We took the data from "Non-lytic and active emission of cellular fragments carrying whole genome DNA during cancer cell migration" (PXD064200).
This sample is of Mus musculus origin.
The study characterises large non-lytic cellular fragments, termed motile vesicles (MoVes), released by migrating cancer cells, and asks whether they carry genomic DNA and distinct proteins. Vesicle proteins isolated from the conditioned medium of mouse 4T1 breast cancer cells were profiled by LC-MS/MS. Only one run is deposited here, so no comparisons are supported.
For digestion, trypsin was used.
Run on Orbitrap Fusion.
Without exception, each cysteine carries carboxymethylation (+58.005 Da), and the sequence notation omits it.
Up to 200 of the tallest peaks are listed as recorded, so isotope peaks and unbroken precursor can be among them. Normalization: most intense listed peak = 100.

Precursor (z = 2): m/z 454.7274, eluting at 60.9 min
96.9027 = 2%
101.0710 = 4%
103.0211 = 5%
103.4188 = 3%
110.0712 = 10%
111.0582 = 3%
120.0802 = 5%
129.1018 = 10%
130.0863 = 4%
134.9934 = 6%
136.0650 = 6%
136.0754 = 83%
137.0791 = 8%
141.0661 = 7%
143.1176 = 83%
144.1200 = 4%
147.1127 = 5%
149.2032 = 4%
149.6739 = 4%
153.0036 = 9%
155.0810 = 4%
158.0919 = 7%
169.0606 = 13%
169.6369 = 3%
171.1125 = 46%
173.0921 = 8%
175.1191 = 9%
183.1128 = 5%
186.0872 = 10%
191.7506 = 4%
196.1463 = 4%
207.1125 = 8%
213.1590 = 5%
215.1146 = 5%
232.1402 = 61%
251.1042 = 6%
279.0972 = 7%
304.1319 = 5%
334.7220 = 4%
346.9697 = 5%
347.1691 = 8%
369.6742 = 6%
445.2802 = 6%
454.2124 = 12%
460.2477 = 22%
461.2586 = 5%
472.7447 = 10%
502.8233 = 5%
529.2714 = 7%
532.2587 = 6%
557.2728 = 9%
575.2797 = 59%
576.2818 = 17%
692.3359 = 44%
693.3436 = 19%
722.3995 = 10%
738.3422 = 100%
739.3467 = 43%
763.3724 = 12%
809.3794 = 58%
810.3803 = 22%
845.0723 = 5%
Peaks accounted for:
175.1191 → y1 +R
232.1402 → y2 +G
347.1691 → y3 +D
460.2477 → y4 +L
575.2797 → y5 +S[+27.9949]
738.3422 → y6 +Y
369.6742 → y6²⁺
809.3794 → y7 +A
171.1125 → b2 +VA
158.0919 → y1-NH3
215.1146 → y2-NH3
557.2728 → y5-H2O
143.1176 → a2
251.1042 → internal YS[+27.9949]-CO
279.0972 → internal YS[+27.9949]
136.0754 → imm Y
137.0791 → imm Y M+1
144.1200 → a2 M+1
576.2818 → y5 M+1
739.3467 → y6 M+1
810.3803 → y7 M+1
Candidates:
1. VAYS[+27.9949]LDGR (0.90)
Monoisotopic mass: 907.4399 Da
Error: +0.3 ppm
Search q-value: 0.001
Precursor neutral mass: 907.440 Da
Order not shown by the fragments: none